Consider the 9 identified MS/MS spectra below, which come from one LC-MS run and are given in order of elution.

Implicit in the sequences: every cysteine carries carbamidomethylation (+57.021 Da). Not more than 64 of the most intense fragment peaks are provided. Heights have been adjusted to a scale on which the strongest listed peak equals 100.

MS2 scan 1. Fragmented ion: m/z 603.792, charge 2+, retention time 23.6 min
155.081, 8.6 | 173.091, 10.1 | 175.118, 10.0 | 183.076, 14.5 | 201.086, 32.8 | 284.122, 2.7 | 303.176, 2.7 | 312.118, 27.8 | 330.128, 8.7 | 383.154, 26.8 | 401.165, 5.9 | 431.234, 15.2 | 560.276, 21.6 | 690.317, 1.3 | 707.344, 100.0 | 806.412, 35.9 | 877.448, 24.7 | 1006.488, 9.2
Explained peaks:
m/z 175.118: y1
m/z 303.176: y2
m/z 431.234: y3
m/z 560.276: y4
m/z 707.344: y5
m/z 806.412: y6
m/z 877.448: y7
m/z 1006.488: y8
m/z 201.086: b2
m/z 330.128: b3
m/z 401.165: b4
m/z 690.317: y5-NH3
m/z 183.076: b2-H2O
m/z 312.118: b3-H2O
m/z 383.154: b4-H2O
m/z 173.091: a2
Possible peptides:
* EAEAVFEQQR: very high, 99%
Chemical formula: C51H79N15O19 | Matched intensity: 97% | Bonds covered: 8 of 9

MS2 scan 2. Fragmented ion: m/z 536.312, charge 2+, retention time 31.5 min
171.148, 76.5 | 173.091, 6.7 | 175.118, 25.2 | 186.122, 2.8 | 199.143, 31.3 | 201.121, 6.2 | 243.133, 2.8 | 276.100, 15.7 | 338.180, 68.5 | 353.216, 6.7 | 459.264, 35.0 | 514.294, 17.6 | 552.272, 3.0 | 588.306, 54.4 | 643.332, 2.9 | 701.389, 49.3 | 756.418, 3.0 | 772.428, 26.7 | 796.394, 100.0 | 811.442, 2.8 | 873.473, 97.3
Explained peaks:
m/z 175.118: y1
m/z 459.264: y5
m/z 588.306: y6
m/z 701.389: y7
m/z 772.428: y8
m/z 873.473: y9
m/z 199.143: b2
m/z 353.216: b4-H2O
m/z 171.148: a2
m/z 173.091: internal-TA
m/z 201.121: internal-VT
m/z 243.133: internal-LE
Possible peptides:
* VVTALEAAAAR: very high, 99%
Chemical formula: C46H82N14O15 | Matched intensity: 66% | Bonds covered: 6 of 10

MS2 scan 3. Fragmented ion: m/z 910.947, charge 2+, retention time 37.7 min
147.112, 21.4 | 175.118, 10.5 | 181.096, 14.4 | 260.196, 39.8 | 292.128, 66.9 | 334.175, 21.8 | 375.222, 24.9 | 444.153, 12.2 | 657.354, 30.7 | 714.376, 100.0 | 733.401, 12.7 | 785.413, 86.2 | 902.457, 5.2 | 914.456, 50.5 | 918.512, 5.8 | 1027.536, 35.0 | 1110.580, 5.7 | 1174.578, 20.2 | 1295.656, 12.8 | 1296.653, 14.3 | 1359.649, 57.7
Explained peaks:
m/z 147.112: y1
m/z 260.196: y2
m/z 375.222: y3
m/z 657.354: y6
m/z 714.376: y7
m/z 785.413: y8
m/z 914.456: y9
m/z 1027.536: y10
m/z 1174.578: y11
m/z 1359.649: y13
m/z 334.175: b3
m/z 1110.580: y11-CH4SO
m/z 1295.656: y13-CH4SO
m/z 292.128: internal-YQ
m/z 1296.653: y13-CH4SO isotope
Possible peptides:
* GLYQGQM(ox)LEAGPNADIK: very high, 99%
Chemical formula: C78H125N21O27S | Matched intensity: 91% | Bonds covered: 11 of 16

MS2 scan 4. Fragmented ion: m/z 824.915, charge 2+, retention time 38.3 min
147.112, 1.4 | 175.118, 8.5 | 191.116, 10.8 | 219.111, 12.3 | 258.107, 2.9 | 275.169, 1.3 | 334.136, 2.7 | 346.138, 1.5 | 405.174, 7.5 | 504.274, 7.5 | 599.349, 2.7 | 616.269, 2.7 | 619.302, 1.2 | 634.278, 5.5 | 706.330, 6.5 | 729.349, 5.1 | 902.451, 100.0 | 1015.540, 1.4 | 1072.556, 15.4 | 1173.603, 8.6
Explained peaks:
m/z 147.112: y1
m/z 275.169: y3
m/z 504.274: y5
m/z 619.302: y6
m/z 706.330: y7
m/z 902.451: y9
m/z 1015.540: y10
m/z 1072.556: y11
m/z 1173.603: y12
m/z 219.111: b2
m/z 405.174: b4
m/z 634.278: b7
m/z 616.269: b7-H2O
m/z 729.349: b8-H2O
m/z 191.116: a2
m/z 258.107: internal-ADA
m/z 334.136: internal-FAD
Possible peptides:
* AFADATGIPVSDTQAGK: very high, 99%
Chemical formula: C71H113N19O26 | Matched intensity: 94% | Bonds covered: 11 of 16

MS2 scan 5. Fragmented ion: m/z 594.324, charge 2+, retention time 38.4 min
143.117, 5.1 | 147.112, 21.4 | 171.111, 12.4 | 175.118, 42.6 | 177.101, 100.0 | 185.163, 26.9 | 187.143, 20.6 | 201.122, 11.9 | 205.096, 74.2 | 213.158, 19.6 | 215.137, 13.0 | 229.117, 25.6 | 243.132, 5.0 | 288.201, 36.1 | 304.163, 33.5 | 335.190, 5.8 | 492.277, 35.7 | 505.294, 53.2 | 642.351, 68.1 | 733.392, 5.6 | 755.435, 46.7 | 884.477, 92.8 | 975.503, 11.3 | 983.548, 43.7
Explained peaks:
m/z 147.112: y1
m/z 335.190: y3
m/z 505.294: y5
m/z 642.351: y6
m/z 755.435: y7
m/z 884.477: y8
m/z 983.548: y9
m/z 492.277: y9++
m/z 205.096: b2
m/z 304.163: b3
m/z 177.101: a2
m/z 143.117: internal-GL-CO
m/z 171.111: internal-GL
m/z 201.122: internal-LS
m/z 215.137: internal-EL-CO
m/z 229.117: internal-VE
m/z 243.132: internal-EL
Possible peptides:
* GFVELHGLSTK: very high, 99%
Chemical formula: C54H86N14O16 | Matched intensity: 80% | Bonds covered: 7 of 10

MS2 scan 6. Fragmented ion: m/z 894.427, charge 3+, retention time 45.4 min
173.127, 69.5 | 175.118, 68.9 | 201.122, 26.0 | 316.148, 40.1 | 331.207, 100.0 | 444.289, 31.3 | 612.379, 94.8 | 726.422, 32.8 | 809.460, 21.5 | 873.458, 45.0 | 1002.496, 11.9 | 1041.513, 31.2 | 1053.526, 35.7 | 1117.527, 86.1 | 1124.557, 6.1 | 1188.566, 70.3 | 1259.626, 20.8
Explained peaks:
m/z 175.118: y1
m/z 331.207: y3
m/z 444.289: y4
m/z 612.379: y6
m/z 726.422: y7
m/z 873.458: y8
m/z 1002.496: y9
m/z 1117.527: y10
m/z 201.122: b2
m/z 316.148: b3
m/z 1041.513: b11
m/z 1259.626: b13
m/z 809.460: y8-CH4SO
m/z 1053.526: y10-CH4SO
m/z 1124.557: y11-CH4SO
m/z 173.127: a2
Possible peptides:
* SLDAGSDKPVAFASM(ox)ADEM(ox)NPALGVR: very high, 99%
Chemical formula: C112H181N31O41S2 | Matched intensity: 91% | Bonds covered: 12 of 25

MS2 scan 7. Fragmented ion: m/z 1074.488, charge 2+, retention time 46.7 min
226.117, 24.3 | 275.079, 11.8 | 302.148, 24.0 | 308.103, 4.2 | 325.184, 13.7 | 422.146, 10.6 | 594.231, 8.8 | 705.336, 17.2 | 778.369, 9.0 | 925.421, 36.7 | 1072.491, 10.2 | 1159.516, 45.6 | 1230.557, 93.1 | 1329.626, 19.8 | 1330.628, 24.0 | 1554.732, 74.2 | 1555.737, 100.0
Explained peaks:
m/z 705.336: y6
m/z 925.421: y8
m/z 1072.491: y9
m/z 1159.516: y10
m/z 1230.557: y11
m/z 1329.626: y12
m/z 1554.732: y14
m/z 594.231: b5
m/z 302.148: b3-H2O
m/z 226.117: internal-PQ
m/z 275.079: internal-CN
m/z 308.103: internal-FC
m/z 325.184: internal-PQV
m/z 422.146: internal-FCN
m/z 1330.628: y12 isotope
m/z 1555.737: y14 isotope
Possible peptides:
* ATFCNPQVASFGYTEEQAK: high, 90%
Chemical formula: C94H138N24O32S | Matched intensity: 98% | Bonds covered: 7 of 18

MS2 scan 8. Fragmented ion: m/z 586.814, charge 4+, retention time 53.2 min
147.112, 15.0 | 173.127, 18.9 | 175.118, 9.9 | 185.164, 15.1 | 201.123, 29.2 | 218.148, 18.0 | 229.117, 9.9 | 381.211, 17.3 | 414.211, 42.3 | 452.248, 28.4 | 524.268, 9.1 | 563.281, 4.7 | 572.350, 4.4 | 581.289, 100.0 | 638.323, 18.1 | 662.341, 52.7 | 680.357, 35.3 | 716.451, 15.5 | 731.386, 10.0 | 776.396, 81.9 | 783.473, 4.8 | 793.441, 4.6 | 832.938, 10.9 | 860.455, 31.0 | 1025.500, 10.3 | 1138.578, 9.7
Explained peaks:
m/z 147.112: y1
m/z 218.148: y2
m/z 381.211: y3
m/z 452.248: y4
m/z 581.289: y5
m/z 680.357: y6
m/z 793.441: y7
m/z 414.211: b3
m/z 662.341: b11++
m/z 776.396: b13++
m/z 832.938: b14++
m/z 201.123: y2-NH3
m/z 563.281: y5-H2O
m/z 229.117: internal-ID
Possible peptides:
* YLHLTGRPQEQIDLVEAYAK: high, 90%
Chemical formula: C106H166N28O32 | Matched intensity: 74% | Bonds covered: 9 of 19

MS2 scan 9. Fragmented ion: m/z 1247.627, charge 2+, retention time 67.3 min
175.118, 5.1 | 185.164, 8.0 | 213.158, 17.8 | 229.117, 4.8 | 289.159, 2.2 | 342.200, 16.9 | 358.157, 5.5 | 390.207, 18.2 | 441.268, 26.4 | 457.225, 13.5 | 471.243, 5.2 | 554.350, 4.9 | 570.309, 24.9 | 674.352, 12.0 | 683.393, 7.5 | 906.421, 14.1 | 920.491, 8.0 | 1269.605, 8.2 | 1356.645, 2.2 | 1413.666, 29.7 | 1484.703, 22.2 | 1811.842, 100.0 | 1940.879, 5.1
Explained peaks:
m/z 175.118: y1
m/z 289.159: y3
m/z 390.207: y4
m/z 674.352: y7
m/z 920.491: y9
m/z 1269.605: y12
m/z 1356.645: y13
m/z 1413.666: y14
m/z 1484.703: y15
m/z 1811.842: y18
m/z 906.421: y18++
m/z 1940.879: y19
m/z 213.158: b2
m/z 441.268: b4
m/z 554.350: b5
m/z 683.393: b6
m/z 185.164: a2
m/z 229.117: internal-ID
m/z 342.200: internal-IID
m/z 358.157: internal-DLE
m/z 471.243: internal-IDLE
Possible peptides:
* VIIDLEPTEAGSGYEFVNAVTGGR: very high, 99%
Chemical formula: C110H172N28O38 | Matched intensity: 89% | Bonds covered: 13 of 23

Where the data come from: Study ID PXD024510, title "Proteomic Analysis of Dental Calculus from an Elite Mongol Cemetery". Digested with trypsin. The mass spectrometer used for acquisition was Q Exactive.